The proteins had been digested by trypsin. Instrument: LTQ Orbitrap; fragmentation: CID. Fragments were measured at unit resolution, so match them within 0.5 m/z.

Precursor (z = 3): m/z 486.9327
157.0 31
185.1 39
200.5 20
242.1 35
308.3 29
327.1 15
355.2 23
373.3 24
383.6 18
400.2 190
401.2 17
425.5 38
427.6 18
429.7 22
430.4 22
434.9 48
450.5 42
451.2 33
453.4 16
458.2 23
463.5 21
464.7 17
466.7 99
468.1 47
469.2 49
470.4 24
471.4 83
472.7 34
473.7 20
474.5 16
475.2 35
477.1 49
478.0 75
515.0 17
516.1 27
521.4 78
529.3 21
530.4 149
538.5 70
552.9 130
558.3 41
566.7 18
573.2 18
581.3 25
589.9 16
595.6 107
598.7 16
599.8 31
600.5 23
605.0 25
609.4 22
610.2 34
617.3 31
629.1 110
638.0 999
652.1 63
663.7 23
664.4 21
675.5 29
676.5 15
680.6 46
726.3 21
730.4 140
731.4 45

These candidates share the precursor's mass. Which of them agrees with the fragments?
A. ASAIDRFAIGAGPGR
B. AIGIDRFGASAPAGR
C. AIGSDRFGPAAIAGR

Choose B, AIGIDRFGASAPAGR. Matched b and y ions: 3 for A, 14 for B and 8 for C.

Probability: 99%
Assigned peaks: 638.0 y13++ | 400.2 y4 | 530.4 b11++ | 552.9 y11++ | 558.3 y6 | 185.1 b2 | 242.1 b3 | 451.2 b9++ | 355.2 b4 | 401.2 y4 isotope